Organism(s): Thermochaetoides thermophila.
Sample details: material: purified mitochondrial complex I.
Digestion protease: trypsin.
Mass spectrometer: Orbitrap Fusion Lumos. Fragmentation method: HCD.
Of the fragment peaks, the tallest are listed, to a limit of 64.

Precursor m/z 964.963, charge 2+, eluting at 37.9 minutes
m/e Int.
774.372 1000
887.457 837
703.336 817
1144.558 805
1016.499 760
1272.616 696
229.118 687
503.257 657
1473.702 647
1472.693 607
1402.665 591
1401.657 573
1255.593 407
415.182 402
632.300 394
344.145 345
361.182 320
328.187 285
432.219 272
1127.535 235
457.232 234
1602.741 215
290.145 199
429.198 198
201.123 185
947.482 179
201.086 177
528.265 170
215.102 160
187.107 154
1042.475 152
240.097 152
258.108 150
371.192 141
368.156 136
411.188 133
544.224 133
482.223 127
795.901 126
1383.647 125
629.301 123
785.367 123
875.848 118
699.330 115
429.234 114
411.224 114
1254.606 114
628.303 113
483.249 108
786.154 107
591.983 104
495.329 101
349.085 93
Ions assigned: 290.145 (y2 +DR), 361.182 (y3 +A), 432.219 (y4 +A), 503.257 (y5 +A), 632.300 (y6 +E), 703.336 (y7 +A), 774.372 (y8 +A), 887.457 (y9 +L), 1016.499 (y10 +E), 1144.558 (y11 +Q), 1272.616 (y12 +Q), 1401.657 (y13 +E), 1472.693 (y14 +A), 229.118 (b2 +ID), 328.187 (b3 +V), 457.232 (b4 +E), 528.265 (b5 +A), 785.367 (b7 +EQ), 1042.475 (b9 +QE), 1127.535 (y11-NH3), 1254.606 (y12-H2O), 1255.593 (y12-NH3), 628.303 (y12-NH3^2), 1383.647 (y13-H2O), 201.123 (a2), 429.234 (a4), 187.107 (int. DV-CO), 201.086 (int. EA), 215.102 (int. DV), 240.097 (int. EQ-H2O), 258.108 (int. EQ), 344.145 (int. DVE), 371.192 (int. QEL), 415.182 (int. DVEA), 429.198 (int. VEAE), 1402.665 (y13 isotope), 1473.702 (y14 isotope)
Leading candidate: IDVEAEQQELAAEAAADR
Certainty: 99%
Modifications: none
Calculated monoisotopic mass: 1927.9123 Da
Explained intensity: 87%
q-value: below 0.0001
From protein: Mitochondrial intermembrane space import and assembly protein 40 (CTHT_0064920, G0SG38)
Residues: 390-407
Taxon: Chaetomium thermophilum
Precursor neutral mass: 1927.911 Da